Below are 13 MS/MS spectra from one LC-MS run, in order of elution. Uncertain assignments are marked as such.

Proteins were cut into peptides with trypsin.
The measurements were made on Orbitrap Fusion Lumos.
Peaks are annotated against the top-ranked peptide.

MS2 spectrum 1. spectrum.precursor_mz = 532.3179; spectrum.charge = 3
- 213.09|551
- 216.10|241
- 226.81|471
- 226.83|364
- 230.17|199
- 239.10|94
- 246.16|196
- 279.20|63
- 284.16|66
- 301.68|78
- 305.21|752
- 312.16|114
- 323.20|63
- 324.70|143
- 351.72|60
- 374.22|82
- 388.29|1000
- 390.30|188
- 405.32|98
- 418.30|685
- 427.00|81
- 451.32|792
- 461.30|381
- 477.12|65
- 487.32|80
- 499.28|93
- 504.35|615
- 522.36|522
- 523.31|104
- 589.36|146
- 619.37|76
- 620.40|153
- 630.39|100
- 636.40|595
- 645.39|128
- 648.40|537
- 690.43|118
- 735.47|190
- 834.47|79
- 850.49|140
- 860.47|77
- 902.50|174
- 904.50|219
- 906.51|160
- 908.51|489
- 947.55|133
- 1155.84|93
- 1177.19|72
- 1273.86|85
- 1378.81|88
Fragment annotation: 451.32 is y1, 522.36 is y2, 636.40 is y3, 735.47 is y4, 850.49 is y5, 947.55 is y6, 690.43 is y7^2, 216.10 is b2, 648.40 is b3, 324.70 is b3^2, 504.35 is y2-H2O, 619.37 is y3-NH3, 630.39 is b3-H2O, 620.40 is a3, 312.16 is internal PDV, 645.39 is internal K(+304.21)PD, 305.21 is intact tag
Call: SQK(+304.21)PDVNAK(+304.21), firm, 99%

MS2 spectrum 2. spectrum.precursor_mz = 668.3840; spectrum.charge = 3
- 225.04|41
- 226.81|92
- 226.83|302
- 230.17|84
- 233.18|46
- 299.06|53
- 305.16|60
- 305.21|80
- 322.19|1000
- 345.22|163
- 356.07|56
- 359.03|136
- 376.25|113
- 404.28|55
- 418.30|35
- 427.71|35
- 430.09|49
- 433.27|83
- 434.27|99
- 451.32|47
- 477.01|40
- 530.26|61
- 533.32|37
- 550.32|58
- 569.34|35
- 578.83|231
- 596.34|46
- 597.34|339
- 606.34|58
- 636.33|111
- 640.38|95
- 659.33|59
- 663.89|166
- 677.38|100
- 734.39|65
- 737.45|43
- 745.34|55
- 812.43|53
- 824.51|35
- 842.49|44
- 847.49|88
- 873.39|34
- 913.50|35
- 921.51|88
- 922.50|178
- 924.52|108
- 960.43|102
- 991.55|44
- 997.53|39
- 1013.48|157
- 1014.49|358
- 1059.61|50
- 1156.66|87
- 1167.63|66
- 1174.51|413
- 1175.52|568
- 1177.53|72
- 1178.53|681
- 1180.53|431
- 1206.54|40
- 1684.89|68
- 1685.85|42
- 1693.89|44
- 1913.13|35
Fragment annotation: 530.26 is y4, 1059.61 is y6, 1156.66 is y7, 578.83 is y7^2, 663.89 is y9^2, 404.28 is b1, 677.38 is b4, 847.49 is b6, 737.45 is b9^2, 305.21 is intact tag
Call: (+304.21)-VTGN(+0.98)GLPPK(+304.21)PEER, fair, 70%

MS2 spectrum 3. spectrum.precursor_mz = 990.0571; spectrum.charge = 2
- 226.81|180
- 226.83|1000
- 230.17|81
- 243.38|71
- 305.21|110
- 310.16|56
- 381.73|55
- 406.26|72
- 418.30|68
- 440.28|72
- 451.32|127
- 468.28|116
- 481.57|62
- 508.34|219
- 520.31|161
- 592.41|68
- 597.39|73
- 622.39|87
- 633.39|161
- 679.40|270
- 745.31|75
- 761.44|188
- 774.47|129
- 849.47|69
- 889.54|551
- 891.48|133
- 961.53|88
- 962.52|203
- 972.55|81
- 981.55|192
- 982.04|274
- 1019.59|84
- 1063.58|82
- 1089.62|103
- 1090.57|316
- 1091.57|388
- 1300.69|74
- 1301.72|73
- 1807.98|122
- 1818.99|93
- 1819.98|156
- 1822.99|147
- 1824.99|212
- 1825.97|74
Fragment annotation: 451.32 is y1, 508.34 is y2, 622.39 is y3, 679.40 is y4, 889.54 is y6, 1089.62 is y8, 406.26 is b1, 520.31 is b2, 633.39 is b3, 761.44 is b4, 961.53 is b6, 1090.57 is b7, 1300.69 is b9, 981.55 is p-NH3^2, 305.21 is intact tag, 1091.57 is b7 13C
Call: (+304.21)-TNLQEAQ(+0.98)PLGNGK(+304.21), good, 95%

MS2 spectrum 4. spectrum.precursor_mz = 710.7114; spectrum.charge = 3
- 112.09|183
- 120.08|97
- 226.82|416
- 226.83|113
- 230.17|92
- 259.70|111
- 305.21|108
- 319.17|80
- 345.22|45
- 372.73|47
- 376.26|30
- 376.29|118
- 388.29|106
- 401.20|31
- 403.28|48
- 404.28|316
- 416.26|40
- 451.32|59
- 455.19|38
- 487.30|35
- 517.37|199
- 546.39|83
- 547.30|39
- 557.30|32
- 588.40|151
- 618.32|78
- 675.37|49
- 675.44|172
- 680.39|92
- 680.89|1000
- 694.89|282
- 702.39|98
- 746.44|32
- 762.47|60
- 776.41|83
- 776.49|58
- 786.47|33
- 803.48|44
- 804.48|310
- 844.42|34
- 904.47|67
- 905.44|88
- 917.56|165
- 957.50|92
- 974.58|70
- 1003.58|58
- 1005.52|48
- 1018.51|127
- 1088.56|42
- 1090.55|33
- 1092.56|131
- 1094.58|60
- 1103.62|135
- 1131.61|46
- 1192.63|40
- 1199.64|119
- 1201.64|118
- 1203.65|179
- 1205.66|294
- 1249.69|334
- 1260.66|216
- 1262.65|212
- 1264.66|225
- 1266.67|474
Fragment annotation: 345.22 is y3, 416.26 is y4, 547.30 is y5, 675.37 is y6, 776.41 is y7, 904.47 is y8, 1005.52 is y9, 1092.56 is y10, 546.39 is b2, 675.44 is b3, 762.47 is b4, 372.73 is b4-H2O^2, 112.09 is immonium R-NH3, 120.08 is immonium F, 305.21 is intact tag
Call: K(+304.21)LESFESTQTQMAGLR, good, 85%

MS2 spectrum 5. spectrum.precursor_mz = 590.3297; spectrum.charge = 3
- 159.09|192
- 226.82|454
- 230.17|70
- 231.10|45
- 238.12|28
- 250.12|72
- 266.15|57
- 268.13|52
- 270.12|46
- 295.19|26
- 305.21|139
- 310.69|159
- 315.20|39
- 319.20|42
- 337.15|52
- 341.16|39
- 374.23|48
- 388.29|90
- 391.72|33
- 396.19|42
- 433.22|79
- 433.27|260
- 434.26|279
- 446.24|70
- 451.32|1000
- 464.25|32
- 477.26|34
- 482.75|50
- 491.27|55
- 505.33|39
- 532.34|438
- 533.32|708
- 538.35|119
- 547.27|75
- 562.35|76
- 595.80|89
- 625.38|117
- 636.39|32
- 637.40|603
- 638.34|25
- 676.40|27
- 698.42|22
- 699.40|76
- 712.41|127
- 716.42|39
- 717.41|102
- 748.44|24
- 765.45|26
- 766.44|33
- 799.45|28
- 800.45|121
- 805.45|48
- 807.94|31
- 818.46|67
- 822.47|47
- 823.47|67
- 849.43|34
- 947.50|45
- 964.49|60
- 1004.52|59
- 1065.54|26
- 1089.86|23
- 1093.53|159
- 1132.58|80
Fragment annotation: 451.32 is y1, 637.40 is y2, 319.20 is y2^2, 822.47 is y4, 434.26 is b1, 533.32 is b2, 717.41 is b4, 818.46 is b5, 947.50 is b6, 1004.52 is b7, 1132.58 is b8, 310.69 is y2-NH3^2, 748.44 is y3-NH3, 805.45 is y4-NH3, 699.40 is b4-H2O, 800.45 is b5-H2O, 505.33 is a2, 231.10 is internal TE, 159.09 is immonium W, 305.21 is intact tag
Call: (+304.21)-Q(+0.98)VPSTEGQWK(+304.21), good, 85%

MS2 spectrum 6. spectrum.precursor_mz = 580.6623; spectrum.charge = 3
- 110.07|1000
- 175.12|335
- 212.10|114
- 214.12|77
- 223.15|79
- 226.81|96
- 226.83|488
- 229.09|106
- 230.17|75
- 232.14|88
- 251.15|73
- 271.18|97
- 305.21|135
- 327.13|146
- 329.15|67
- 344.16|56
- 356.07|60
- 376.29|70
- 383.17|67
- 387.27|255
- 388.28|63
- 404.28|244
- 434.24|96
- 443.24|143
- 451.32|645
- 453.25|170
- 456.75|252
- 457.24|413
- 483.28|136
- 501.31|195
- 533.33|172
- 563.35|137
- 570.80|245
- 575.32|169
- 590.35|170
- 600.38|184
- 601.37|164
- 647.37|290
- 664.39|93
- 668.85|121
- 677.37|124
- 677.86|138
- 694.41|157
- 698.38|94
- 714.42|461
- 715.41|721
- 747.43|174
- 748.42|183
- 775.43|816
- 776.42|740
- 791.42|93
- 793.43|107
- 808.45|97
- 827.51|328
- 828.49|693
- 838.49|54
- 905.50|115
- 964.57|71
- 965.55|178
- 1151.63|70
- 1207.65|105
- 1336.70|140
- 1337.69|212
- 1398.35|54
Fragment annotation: 175.12 is y1, 387.27 is y3, 501.31 is y4, 600.38 is y5, 715.41 is y6, 828.49 is y7, 965.55 is y8, 483.28 is y8^2, 1207.65 is y11, 1336.70 is y12, 668.85 is y12^2, 404.28 is b1, 533.33 is b2, 590.35 is b3, 647.37 is b4, 775.43 is b5, 456.75 is b6^2, 570.80 is b8^2, 677.37 is b10^2, 271.18 is y2-NH3, 698.38 is y6-NH3, 376.29 is a1, 747.43 is a5, 214.12 is internal VN, 223.15 is internal HL-CO, 251.15 is internal HL, 329.15 is internal N(+0.98)VN, 110.07 is immonium H, 305.21 is intact tag
Call: (+304.21)-VEGGQHLN(+0.98)VNVLR, firm, 98%

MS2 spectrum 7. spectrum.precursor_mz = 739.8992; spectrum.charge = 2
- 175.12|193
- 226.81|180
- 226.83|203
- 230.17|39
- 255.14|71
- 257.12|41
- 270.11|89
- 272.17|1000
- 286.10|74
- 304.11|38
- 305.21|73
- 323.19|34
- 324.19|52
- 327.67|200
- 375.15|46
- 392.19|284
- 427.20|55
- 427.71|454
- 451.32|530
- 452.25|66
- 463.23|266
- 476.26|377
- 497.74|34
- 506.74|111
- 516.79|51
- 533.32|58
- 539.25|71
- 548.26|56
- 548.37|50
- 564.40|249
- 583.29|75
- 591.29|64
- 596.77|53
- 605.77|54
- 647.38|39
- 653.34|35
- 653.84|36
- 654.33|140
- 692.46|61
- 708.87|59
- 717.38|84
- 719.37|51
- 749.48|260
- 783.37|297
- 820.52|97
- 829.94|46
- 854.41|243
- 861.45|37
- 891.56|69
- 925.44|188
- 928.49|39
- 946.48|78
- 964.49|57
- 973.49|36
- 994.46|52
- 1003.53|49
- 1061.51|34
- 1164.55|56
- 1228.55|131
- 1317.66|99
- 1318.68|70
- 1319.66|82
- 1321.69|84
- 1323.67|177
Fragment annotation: 175.12 is y1, 476.26 is y4, 591.29 is y5, 946.48 is y9, 1061.51 is y10, 533.32 is b2, 1003.53 is b7, 305.21 is intact tag
Call: (+304.21)-LDQAGVN(+0.98)GIMR, tentative, 45%

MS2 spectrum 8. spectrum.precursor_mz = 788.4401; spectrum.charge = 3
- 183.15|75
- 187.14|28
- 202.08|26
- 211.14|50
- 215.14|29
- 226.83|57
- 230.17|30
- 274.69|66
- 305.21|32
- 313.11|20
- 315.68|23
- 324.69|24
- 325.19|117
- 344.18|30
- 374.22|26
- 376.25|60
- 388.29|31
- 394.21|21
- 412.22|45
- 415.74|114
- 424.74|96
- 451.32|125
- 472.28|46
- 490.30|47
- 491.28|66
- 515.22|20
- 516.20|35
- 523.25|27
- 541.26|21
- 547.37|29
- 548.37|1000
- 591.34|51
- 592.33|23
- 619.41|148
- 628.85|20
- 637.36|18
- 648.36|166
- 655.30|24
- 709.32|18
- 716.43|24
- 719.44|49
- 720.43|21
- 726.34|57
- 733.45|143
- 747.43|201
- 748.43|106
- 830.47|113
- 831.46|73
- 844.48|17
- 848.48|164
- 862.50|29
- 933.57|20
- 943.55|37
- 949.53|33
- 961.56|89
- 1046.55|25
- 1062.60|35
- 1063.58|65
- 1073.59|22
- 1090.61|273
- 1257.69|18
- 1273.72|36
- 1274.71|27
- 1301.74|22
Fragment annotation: 451.32 is y1, 548.37 is y2, 274.69 is y2^2, 619.41 is y3, 733.45 is y4, 862.50 is y5, 949.53 is y6, 637.36 is y9^2, 376.25 is b1, 490.30 is b2, 591.34 is b3, 648.36 is b4, 747.43 is b5, 848.48 is b6, 961.56 is b7, 1090.61 is b8, 716.43 is y4-NH3, 1046.55 is y7-NH3, 628.85 is y9-NH3^2, 472.28 is b2-H2O, 830.47 is b6-H2O, 831.46 is b6-NH3, 943.55 is b7-H2O, 1073.59 is b8-NH3, 719.44 is a5, 933.57 is a7, 183.15 is internal PI-CO, 187.14 is internal TL-CO, 202.08 is internal NS, 211.14 is internal PI, 215.14 is internal TL, 325.19 is internal PIN, 344.18 is internal TLE, 412.22 is internal PINS, 541.26 is internal PINSQ(+0.98), 655.30 is internal PINSQ(+0.98)N, 305.21 is intact tag
Call: (+304.21)-ANTGVTLEPINSQ(+0.98)NAPK(+304.21), good, 95%

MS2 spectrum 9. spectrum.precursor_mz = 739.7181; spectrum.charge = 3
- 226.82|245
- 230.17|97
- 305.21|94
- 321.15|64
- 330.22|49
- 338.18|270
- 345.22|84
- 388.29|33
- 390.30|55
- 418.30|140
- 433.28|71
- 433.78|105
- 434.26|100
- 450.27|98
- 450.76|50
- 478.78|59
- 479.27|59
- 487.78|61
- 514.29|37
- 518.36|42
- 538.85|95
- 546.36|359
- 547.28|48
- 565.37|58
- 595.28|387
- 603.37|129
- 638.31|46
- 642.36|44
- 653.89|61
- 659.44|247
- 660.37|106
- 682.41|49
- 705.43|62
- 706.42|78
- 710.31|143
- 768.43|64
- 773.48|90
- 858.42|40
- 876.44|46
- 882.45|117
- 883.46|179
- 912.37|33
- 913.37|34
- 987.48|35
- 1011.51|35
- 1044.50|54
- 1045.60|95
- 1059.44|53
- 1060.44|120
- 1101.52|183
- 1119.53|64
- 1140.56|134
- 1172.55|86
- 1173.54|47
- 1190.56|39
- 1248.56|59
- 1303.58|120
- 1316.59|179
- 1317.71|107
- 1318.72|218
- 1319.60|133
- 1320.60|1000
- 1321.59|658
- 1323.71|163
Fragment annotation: 345.22 is y3, 547.28 is y5, 660.37 is y6, 876.44 is y8, 1119.53 is y11, 1190.56 is y12, 433.28 is b2, 546.36 is b3, 659.44 is b4, 773.48 is b5, 642.36 is y6-H2O, 858.42 is y8-H2O, 987.48 is y9-H2O, 1044.50 is y10-H2O, 1101.52 is y11-H2O, 1172.55 is y12-H2O, 1173.54 is y12-NH3, 518.36 is a3, 305.21 is intact tag
Call: (+304.21)-AGLINS(-18.01)GGAAGGETDLSDAVR, tentative, 40% or (+304.21)-AGLINSGGAAGGE(-18.01)TDLSDAVR, speculative, 35% or (+304.21)-AGLINSGGAAGGETD(-18.01)LSDAVR, speculative, 5%
Positional isomers that this scan does not fully resolve.

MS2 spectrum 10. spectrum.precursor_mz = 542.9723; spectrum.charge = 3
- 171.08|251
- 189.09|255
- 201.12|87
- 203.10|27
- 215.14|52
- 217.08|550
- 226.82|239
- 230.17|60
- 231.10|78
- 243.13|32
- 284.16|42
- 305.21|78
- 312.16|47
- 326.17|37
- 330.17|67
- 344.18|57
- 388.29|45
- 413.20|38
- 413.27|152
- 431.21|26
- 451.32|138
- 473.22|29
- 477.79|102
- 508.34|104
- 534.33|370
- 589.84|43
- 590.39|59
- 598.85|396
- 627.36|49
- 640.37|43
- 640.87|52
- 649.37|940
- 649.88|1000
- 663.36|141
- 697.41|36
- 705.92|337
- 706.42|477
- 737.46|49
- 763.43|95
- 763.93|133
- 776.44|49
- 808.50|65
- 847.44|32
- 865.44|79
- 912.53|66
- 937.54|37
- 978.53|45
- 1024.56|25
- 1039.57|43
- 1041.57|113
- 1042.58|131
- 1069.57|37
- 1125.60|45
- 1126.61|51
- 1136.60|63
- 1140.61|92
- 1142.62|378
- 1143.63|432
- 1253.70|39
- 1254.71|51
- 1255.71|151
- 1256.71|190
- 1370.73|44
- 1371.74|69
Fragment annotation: 451.32 is y1, 413.27 is y4^2, 477.79 is y5^2, 534.33 is y6^2, 598.85 is y7^2, 649.37 is y8^2, 705.92 is y9^2, 763.43 is y10^2, 217.08 is b2, 330.17 is b3, 431.21 is b4, 590.39 is y2-NH3, 737.46 is y3-NH3, 808.50 is y4-NH3, 937.54 is y5-NH3, 589.84 is y7-H2O^2, 640.37 is y8-H2O^2, 312.16 is b3-H2O, 413.20 is b4-H2O, 189.09 is a2, 203.10 is internal TE-CO, 215.14 is internal IT, 231.10 is internal TE, 243.13 is internal EL, 326.17 is internal ITE-H2O, 344.18 is internal ITE, 473.22 is internal TELE, 305.21 is intact tag, 640.87 is y8-H2O^2 13C, 649.88 is y8^2 13C, 706.42 is y9^2 13C, 763.93 is y10^2 13C
Call: TDITELEAFRK(+304.21), firm, 99%

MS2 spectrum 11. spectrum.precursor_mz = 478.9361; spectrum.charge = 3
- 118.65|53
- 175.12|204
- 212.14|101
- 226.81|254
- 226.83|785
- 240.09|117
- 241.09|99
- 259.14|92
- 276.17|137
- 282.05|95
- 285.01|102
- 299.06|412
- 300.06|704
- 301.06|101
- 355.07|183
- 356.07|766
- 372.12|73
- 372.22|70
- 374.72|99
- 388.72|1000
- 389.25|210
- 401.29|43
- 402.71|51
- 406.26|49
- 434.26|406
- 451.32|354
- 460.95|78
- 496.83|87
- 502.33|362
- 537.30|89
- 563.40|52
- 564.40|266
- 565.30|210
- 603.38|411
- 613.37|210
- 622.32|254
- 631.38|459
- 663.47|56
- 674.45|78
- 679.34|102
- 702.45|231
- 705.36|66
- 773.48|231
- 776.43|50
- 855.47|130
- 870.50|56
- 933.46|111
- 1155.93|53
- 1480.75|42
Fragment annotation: 175.12 is y1, 276.17 is y2, 389.25 is y3, 502.33 is y4, 631.38 is y5, 870.50 is y8, 434.26 is b1, 565.30 is b2, 622.32 is b3, 705.36 is b4, 933.46 is b6, 259.14 is y2-NH3, 372.22 is y3-NH3, 613.37 is y5-H2O, 406.26 is a1, 537.30 is a2
Call: (+304.21)-EMGT(-18.01)VELLTR, good, 85%

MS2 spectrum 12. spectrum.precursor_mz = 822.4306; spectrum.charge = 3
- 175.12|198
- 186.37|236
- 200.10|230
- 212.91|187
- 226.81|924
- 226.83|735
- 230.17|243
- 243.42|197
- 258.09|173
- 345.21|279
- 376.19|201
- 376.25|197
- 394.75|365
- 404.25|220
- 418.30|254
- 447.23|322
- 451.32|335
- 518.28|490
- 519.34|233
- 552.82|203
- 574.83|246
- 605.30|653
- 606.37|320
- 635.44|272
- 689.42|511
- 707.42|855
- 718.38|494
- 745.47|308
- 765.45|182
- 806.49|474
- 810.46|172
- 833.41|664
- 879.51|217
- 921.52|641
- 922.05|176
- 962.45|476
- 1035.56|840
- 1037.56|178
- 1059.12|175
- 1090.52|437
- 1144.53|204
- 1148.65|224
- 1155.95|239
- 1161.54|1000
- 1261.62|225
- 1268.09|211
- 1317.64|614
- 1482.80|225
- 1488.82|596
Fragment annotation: 175.12 is y1, 376.19 is y3, 447.23 is y4, 605.30 is y6, 718.38 is y7, 833.41 is y8, 962.45 is y9, 1090.52 is y10, 1161.54 is y11, 1317.64 is y13, 418.30 is b1, 519.34 is b2, 606.37 is b3, 707.42 is b4, 806.49 is b5, 921.52 is b6, 1035.56 is b7, 1148.65 is b8, 1144.53 is y11-NH3, 689.42 is b4-H2O, 200.10 is internal AQ
Call: (+304.21)-LTSTVDNLGVAQEN(+0.98)LSAANSR, firm, 99%

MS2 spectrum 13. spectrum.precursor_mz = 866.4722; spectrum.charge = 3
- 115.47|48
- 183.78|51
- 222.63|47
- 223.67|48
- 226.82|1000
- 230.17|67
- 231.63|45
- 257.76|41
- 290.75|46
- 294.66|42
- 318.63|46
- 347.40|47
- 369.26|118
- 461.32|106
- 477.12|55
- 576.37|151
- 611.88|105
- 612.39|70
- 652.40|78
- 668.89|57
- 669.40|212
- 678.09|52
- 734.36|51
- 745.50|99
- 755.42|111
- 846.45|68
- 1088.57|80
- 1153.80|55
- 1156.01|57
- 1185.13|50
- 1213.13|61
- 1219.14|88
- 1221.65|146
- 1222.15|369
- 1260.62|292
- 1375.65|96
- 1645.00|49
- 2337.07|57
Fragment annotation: 846.45 is y7, 1088.57 is y9, 1260.62 is y11, 1375.65 is y12, 369.26 is b1^2, 461.32 is b3^2, 576.37 is b5^2, 611.88 is b6^2, 669.40 is b7^2, 755.42 is b9^2
Call: (+304.21)-K(+304.21)ALTEAN(+0.98)GDIELAIENMR, good, 90%